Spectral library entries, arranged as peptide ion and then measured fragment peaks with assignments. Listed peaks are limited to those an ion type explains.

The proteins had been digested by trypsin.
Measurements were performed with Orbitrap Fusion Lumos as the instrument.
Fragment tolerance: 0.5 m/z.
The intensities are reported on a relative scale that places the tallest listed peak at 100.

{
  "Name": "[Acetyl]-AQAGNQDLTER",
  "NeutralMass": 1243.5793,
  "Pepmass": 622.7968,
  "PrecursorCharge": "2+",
  "peaks": [[175.1, 3, "y1+"], [214.3, 2, "a2+"], [242.1, 28, "b2+"], [304.2, 3, "y2+"], [313.2, 11, "b3+"], [370.1, 3, "b4+"], [405.3, 10, "y3+"], [518.3, 14, "y4+"], [557.5, 17, "y10-H2O++"], [633.4, 14, "y5+"], [744.4, 8, "y6-NH3+"], [745.5, 3, "y6-NH3+ isotope"], [761.4, 14, "y6+"], [858.4, 4, "y7-NH3+"], [875.5, 23, "y7+"], [915.5, 15, "y8-NH3+"], [923.4, 2, "b9-H2O+"], [932.5, 100, "y8+"], [986.5, 10, "y9-NH3+"], [1003.5, 68, "y9+"], [1114.6, 8, "y10-NH3+"]]
}
Chance of being right: 99%

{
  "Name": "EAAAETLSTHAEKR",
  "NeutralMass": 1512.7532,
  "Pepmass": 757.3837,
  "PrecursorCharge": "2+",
  "peaks": [[175.1, 7, "y1+"], [201.1, 9, "b2+"], [254.1, 7, "b3-H2O+"], [272.2, 17, "b3+"], [303.3, 16, "y2+"], [325.1, 10, "b4-H2O+"], [343.2, 8, "b4+"], [415.3, 5, "y3-NH3+"], [432.3, 5, "y3+"], [444.3, 5, "a5+"], [472.3, 9, "b5+"], [503.4, 13, "y4+"], [521.8, 19, "y9++"], [555.3, 16, "b6-H2O+"], [573.3, 8, "b6+"], [577.5, 9, "y10-H2O++"], [586.4, 14, "y10++"], [612.9, 10, "y11-H2O++"], [622.0, 32, "y11++"], [640.4, 26, "y5+"], [648.5, 10, "y12-H2O++"], [657.5, 38, "y12++"], [668.5, 13, "b7-H2O+"], [692.8, 14, "y13++"], [741.4, 32, "y6+"], [748.6, 92, "parent-H2O++"], [811.5, 6, "y7-NH3+"], [828.5, 90, "y7+"], [941.6, 55, "y8+"], [993.5, 5, "b10-H2O+"], [1011.6, 7, "b10+"], [1024.6, 8, "y9-H2O+"], [1042.6, 100, "y9+"], [1082.6, 6, "b11+"], [1153.6, 11, "y10-H2O+"], [1171.6, 78, "y10+"], [1193.7, 7, "b12-H2O+"], [1211.6, 16, "b12+"], [1225.8, 5, "y11-NH3+"], [1242.7, 42, "y11+"], [1313.7, 16, "y12+"], [1339.8, 10, "b13+"]]
}
Chance of being right: 99%

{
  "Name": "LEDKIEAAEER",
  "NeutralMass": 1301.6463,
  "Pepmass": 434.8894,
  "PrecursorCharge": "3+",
  "peaks": [[175.0, 9, "y1+"], [215.2, 16, "a2+"], [243.1, 6, "b2+"], [304.2, 17, "y2+"], [468.3, 15, "b4-H2O+"], [469.5, 5, "b4-H2O+ isotope"], [473.5, 17, "y8++"], [486.2, 14, "b4+ or y4-H2O+"], [504.2, 30, "y4+"], [530.9, 35, "y9++"], [575.3, 52, "y5+"], [581.4, 5, "b5-H2O+"], [586.5, 56, "y10-H2O++"], [595.5, 36, "y10++"], [599.4, 5, "b5+"], [704.4, 100, "y6+"], [728.4, 6, "b6+"], [781.4, 4, "b7-H2O+"], [799.5, 5, "b7+"], [817.4, 72, "y7+"], [945.7, 5, "y8+"]]
}
Chance of being right: 99%